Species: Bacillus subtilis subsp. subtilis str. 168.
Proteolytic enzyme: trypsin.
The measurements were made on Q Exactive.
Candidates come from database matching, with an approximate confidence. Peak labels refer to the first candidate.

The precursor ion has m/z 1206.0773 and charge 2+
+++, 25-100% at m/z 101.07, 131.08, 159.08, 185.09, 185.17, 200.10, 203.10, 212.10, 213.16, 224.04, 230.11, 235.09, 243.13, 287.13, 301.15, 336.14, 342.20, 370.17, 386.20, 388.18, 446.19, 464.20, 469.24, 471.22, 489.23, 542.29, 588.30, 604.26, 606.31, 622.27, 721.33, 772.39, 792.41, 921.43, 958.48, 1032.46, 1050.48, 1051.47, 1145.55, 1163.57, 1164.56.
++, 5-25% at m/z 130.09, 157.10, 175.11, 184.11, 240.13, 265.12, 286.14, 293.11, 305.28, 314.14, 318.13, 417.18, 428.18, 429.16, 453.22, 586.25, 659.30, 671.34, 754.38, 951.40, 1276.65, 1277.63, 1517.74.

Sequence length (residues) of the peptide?
Number of residues: 21.

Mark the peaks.
235.09 y2+
336.14 y3+
464.20 y4+
622.27 y6+
213.16 b2+
342.20 b3+
606.31 b5+
921.43 b7+
1050.48 b8+
1276.65 b10+
318.13 y3-H2O+
446.19 y4-H2O+
604.26 y6-H2O+
588.30 b5-H2O+
1032.46 b8-H2O+
1145.55 b9-H2O+
185.17 a2+
131.08 int(SA-CO)
157.10 int(GV)
159.08 int(SA)
175.11 int(TT-CO)
185.09 int(TT-H2O)
200.10 int(AQ)
203.10 int(TT)
212.10 int(QT-H2O)
230.11 int(QT)
243.13 int(IE)
265.12 int(YT)
286.14 int(EGV)
287.13 int(SAQ)
293.11 int(EY)
301.15 int(AQT)
386.20 int(VSAQ)
388.18 int(SAQT)
417.18 int(TWE)
101.07 Q immonium

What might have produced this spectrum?
VIEYTWEELLEEGVVSAQTTD
Reliability: near certain
Alternatives: none